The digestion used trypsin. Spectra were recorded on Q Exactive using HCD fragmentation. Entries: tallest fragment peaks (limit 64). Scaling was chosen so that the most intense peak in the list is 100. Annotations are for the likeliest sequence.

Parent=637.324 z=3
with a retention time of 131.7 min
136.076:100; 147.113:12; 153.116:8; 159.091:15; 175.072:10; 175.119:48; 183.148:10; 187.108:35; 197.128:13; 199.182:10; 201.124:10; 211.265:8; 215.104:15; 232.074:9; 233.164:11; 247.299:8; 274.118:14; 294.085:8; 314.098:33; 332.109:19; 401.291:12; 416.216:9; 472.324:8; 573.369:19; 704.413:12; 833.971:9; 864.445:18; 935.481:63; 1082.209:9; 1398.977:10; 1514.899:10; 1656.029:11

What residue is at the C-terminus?
R (arginine).

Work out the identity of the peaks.
175.119  y(1) +R
401.291  y(3) +IL
472.324  y(4) +A
573.369  y(5) +T
704.413  y(6) +M
864.445  y(7) +C[Carbamidomethyl]
935.481  y(8) +A
332.109  b(3) +DSE
314.098  b(3)-H2O
175.072  a(2)
232.074  int(AC[Carbamidomethyl])

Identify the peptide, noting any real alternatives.
DSELIGNFVAC[Carbamidomethyl]MTAILR [secure, 99%]

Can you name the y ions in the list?
y1, y3, y4, y5, y6, y7 and y8.